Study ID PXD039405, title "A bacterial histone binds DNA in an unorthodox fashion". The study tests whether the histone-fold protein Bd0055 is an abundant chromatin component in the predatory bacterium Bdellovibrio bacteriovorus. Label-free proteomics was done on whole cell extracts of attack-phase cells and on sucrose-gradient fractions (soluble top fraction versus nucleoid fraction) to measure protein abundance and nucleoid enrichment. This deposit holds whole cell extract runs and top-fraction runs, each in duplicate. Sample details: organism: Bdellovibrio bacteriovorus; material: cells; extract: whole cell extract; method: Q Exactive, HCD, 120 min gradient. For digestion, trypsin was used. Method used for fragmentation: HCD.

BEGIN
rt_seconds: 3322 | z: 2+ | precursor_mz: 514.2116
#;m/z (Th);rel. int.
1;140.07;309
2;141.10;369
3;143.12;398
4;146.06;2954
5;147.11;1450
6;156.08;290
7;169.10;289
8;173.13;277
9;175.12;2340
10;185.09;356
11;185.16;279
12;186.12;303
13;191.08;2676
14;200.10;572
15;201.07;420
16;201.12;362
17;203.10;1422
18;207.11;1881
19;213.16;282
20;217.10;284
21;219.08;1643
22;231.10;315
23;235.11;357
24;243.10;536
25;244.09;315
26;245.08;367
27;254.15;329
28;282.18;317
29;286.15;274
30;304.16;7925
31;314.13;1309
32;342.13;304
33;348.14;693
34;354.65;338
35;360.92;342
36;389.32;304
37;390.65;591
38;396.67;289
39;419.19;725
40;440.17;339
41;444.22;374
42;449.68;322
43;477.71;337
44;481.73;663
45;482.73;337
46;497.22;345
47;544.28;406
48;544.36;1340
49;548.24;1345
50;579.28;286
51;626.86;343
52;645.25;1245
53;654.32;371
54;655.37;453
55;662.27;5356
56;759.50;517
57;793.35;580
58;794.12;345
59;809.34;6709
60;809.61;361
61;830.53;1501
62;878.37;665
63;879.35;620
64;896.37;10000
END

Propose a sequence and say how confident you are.
MSFNEDER
Match confidence: near certain

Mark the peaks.
175.12,y1
191.08,a2
201.07,b2-H2O
207.11,internal SF-CO
217.10,internal SF-H2O
219.08,b2
235.11,internal SF
244.09,internal NE
245.08,internal ED
286.15,y2-H2O
304.16,y2
348.14,b3-H2O
419.19,y3
440.17,y7-NH3²⁺
548.24,y4
645.25,y5-NH3
662.27,y5
809.34,y6
878.37,y7-H2O
879.35,y7-NH3
896.37,y7

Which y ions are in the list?
y1, y2, y3, y4, y5, y6 and y7.

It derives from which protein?
UvrABC system protein A (AZI86_05855, A0A150WQ98, Bdellovibrio bacteriovorus), residues 252 to 259; it is shared, with other genes numbering 3.

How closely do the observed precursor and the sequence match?
The error is +1.0 ppm, given a calculated m/z of 514.2111.